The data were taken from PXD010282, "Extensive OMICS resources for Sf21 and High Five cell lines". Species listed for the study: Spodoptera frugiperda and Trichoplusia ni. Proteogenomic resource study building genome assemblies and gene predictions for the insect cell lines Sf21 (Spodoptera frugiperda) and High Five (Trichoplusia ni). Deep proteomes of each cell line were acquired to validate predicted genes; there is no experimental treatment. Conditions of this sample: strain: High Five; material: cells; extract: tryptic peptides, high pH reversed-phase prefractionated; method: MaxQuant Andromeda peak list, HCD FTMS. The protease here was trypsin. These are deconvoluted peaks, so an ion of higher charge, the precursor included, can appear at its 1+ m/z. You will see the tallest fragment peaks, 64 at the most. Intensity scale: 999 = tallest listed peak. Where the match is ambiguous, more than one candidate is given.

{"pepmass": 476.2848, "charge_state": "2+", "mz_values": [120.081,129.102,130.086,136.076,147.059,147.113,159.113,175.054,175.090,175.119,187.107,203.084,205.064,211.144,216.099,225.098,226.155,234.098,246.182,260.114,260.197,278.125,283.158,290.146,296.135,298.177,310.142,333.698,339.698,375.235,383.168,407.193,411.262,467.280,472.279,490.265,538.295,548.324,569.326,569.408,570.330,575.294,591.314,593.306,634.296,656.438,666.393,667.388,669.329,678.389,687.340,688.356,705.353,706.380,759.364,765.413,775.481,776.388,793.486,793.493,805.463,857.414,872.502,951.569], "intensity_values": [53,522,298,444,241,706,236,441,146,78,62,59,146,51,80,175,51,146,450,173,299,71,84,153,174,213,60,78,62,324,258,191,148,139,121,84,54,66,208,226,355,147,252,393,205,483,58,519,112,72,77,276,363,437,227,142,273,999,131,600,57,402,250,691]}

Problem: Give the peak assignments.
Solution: 147.113 (y1+); 951.569 (prec+); 793.493 (y7+); 129.102 (y1-H2O+); 656.438 (y6+); 246.182 (y2+); 706.380 (b7+); 593.306 (b6+); 130.086 (y1-NH3+); 775.481 (y7-H2O+); 383.168 (b4+); 569.408 (y5+); 298.177 (int(SPL)); 296.135 (b3+); 411.262 (int(SPLI)); 575.294 (b6-H2O+); 467.280 (prec-H2O++); 278.125 (b3-H2O+); 805.463 (b8+)

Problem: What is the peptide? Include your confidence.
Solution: GTHSPLIVK
Match confidence: 99%
Could also be: nothing close

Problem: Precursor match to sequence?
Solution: Error in ppm: +0.1 (calculated m/z 476.2847).